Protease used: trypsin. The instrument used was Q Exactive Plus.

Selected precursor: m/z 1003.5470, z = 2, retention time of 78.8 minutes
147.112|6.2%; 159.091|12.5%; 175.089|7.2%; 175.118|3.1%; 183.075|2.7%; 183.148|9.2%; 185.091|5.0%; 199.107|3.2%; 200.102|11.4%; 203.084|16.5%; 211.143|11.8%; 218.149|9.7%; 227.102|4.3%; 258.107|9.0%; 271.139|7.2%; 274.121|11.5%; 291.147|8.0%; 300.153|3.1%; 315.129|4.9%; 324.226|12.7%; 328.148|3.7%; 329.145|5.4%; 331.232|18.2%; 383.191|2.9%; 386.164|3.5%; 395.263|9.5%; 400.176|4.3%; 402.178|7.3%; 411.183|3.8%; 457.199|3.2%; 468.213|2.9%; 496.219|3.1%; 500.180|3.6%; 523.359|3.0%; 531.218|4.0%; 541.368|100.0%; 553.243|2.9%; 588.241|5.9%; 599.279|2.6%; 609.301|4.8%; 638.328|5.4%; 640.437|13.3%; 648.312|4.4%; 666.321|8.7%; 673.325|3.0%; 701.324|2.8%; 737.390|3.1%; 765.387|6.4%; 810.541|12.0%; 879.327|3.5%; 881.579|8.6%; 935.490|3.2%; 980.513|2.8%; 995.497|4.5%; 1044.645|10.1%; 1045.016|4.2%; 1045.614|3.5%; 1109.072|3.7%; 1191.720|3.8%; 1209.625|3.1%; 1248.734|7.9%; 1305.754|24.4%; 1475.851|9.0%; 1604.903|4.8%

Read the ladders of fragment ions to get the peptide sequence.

Precursor (2+) at m/z 1003.5470: neutral mass 2005.079 Da.

We read the y series from the C-terminus, starting from water plus a proton (19.018):
y1 147.112: +128.094 = K
y2 218.149: +71.037 = A
y3 331.232: +113.083 = L/I
y5 541.368: +210.136 = possibly L/I + P (order not shown)
y6 640.437: +99.069 = V
y8 810.541: +170.104 = possibly A + V, or G + L/I (order not shown)
y9 881.579: +71.038 = A
y10 1044.645: +163.066 = Y
y11 1191.720: +147.075 = F
y12 1248.734: +57.014 = G
y13 1305.754: +57.020 = G
y15 1475.851: +170.097 = possibly A + V, or G + L/I (order not shown)
y16 1604.903: +129.052 = E
Remaining mass between the last y ion and MH+: 401.18 = a gap of unknown composition

The b series goes from the N-terminus, and its starting value is a proton (1.007):
b2 203.084: +202.077 = possibly A + M, or D + S, or T + T (order not shown)
b3 274.121: +71.037 = A
b4 402.178: +128.057 = Q
b5 531.218: +129.040 = E
b6 588.241: +57.023 = G
b7 701.324: +113.083 = L/I

What the steps support is <202.077>AQEGLGGFYA<170.104>V<210.136>LAK; they leave the rest open. I and L are not distinguished.

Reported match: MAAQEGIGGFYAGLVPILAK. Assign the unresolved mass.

MA accounts for the 202.077 gap (calc. 202.078).
GL accounts for the 170.104 gap (calc. 170.106).
PI accounts for the 210.136 gap (calc. 210.137).
Calculated mass 2005.071 Da; observed 2005.079 Da.

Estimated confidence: confident
Labelled peaks:
m/z 147.11: y1 +K
m/z 218.15: y2 +A
m/z 331.23: y3 +L
m/z 541.37: y5 +PI
m/z 640.44: y6 +V
m/z 810.54: y8 +GL
m/z 881.58: y9 +A
m/z 1044.65: y10 +Y
m/z 1191.72: y11 +F
m/z 1248.73: y12 +G
m/z 1305.75: y13 +G
m/z 1475.85: y15 +GI
m/z 1604.90: y16 +E
m/z 203.08: b2 +MA
m/z 274.12: b3 +A
m/z 402.18: b4 +Q
m/z 531.22: b5 +E
m/z 588.24: b6 +G
m/z 701.32: b7 +I
m/z 175.09: a2
m/z 183.15: internal-PI-CO
m/z 200.10: internal-AQ
m/z 211.14: internal-PI
m/z 258.11: internal-QE
m/z 271.14: internal-AAQ
m/z 300.15: internal-EGI
m/z 315.13: internal-QEG
m/z 324.23: internal-PIL
m/z 329.15: internal-AQE
m/z 386.16: internal-AQEG
m/z 395.26: internal-PILA